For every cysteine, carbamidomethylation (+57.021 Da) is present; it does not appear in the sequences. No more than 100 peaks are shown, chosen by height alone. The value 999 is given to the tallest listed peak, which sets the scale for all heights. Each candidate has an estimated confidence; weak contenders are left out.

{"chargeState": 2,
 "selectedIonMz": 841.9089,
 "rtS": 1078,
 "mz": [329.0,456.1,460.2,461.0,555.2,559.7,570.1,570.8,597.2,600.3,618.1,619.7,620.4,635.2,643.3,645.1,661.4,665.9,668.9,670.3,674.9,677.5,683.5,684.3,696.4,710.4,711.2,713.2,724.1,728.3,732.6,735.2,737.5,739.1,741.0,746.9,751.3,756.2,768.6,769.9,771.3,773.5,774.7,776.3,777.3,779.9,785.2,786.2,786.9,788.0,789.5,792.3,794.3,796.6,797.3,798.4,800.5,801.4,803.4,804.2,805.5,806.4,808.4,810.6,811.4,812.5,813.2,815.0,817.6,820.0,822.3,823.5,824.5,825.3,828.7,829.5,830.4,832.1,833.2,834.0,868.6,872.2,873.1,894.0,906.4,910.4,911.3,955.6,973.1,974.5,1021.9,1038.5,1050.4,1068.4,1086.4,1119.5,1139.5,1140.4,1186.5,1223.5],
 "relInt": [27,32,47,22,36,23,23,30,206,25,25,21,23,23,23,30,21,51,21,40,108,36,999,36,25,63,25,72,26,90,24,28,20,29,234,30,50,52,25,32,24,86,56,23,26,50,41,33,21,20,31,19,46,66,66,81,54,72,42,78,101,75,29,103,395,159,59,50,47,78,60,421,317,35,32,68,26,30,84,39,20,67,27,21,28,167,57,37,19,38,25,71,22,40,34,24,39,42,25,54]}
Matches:
  TTDPETQVTLHNNGR 99%
Elemental formula: C68H111N23O27 | Precursor mass error: +0.8 ppm | Explained intensity: 41% | Cleavages seen: 9 of 14 | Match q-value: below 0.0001 | Organism: Mus musculus | Neutral mass: 1681.803 Da | Order taken from the database: P4-E5, N12-R15
Labelled peaks:
y4 460.2
y5 597.2
y6 710.4
y7 811.4
y8 910.4
y9 1038.5
y10 1139.5
y12++ 683.5
y13++ 741.0
b7 773.5
b10 1086.4
b11 1223.5
b7-NH3 756.2
precursor-H2O++ 833.2
y6 isotope 711.2
y7 isotope 812.5
y8 isotope 911.3

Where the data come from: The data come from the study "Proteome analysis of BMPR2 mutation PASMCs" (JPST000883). This one is from Mus musculus. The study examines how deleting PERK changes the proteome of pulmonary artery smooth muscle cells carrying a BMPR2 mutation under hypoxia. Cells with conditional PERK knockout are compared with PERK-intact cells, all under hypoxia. Sample conditions: material: pulmonary artery smooth muscle cells; treatment: hypoxia. The peptides come from proteins digested with trypsin. MS/MS acquired on Orbitrap Fusion ETD. Low-resolution MS/MS; allow 0.5 m/z on fragment masses.